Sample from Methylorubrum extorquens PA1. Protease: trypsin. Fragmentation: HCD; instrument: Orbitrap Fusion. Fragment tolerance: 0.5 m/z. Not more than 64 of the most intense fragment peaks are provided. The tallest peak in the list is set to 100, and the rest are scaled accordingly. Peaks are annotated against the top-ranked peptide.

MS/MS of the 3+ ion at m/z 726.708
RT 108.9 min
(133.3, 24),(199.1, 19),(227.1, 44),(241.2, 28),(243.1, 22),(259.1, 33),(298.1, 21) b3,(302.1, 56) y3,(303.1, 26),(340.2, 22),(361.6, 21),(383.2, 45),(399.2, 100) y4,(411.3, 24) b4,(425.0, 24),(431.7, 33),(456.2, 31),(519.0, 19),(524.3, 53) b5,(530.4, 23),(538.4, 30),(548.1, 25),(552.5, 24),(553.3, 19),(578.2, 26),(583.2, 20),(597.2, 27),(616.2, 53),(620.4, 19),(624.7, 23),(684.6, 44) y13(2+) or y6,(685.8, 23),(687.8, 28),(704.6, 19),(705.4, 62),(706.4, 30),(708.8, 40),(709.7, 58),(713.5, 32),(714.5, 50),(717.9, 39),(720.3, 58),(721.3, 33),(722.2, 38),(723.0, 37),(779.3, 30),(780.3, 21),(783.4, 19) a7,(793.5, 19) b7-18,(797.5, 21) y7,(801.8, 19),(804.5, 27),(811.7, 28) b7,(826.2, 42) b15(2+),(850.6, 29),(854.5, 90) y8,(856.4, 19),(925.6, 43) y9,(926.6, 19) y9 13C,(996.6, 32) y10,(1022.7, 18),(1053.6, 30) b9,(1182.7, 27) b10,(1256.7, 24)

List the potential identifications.
APEILTWLEEAAGLREPPEG [99%]